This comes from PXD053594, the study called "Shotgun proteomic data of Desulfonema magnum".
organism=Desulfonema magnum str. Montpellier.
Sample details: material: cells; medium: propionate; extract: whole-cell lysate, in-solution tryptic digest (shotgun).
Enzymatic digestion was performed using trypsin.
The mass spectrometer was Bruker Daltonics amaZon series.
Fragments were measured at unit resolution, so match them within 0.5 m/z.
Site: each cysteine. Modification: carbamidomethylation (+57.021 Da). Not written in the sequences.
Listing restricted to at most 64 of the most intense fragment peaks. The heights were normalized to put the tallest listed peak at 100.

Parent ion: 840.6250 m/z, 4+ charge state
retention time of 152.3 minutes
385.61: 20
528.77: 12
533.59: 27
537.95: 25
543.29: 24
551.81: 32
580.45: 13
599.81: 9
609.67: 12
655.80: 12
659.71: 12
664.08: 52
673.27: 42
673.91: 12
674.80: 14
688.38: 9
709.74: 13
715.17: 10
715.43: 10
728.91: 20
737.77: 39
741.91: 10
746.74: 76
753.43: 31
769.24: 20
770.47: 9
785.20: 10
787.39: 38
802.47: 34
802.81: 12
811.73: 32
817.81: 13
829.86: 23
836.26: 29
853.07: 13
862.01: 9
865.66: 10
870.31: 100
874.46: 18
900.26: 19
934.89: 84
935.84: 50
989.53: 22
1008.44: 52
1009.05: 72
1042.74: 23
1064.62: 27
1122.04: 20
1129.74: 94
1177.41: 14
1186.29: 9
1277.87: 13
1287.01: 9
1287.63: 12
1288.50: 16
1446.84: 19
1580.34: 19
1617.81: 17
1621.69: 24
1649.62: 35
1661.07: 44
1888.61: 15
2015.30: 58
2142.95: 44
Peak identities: 870.31 (y16^2+), 1129.74 (y20^2+), 934.89 (y17^2+), 746.74 (b13^2+), 1008.44 (y18^2+), 2142.95 (y19), 673.27 (b12^2+), 787.39 (b7), 551.81 (b10^2+), 811.73 (b14^2+), 753.43 (y20^3+), 836.26 (precursor-H2O^4+), 1621.69 (b14), 989.53 (b9), 769.24 (b7-H2O), 874.46 (b8), 580.45 (y16^3+), 609.67 (b11^2+), 715.17 (y19^3+), 1186.29 (y21^2+), 1287.01 (y23^2+), 688.38 (b6)
Top candidate: GMHFNTVSDIDQFEPFSAMFPDNKDALASK, probability 90%
Modifications: none
Chemical formula: C149H219N37O48S2
Error: -16.8 ppm
Protein match: FMN-binding protein (dnm_057680, A0A975GQ59)
Protein positions: 170-199
Precursor neutral mass: 3358.471 Da
Stretches of unproven order: G1-T6, P15-K30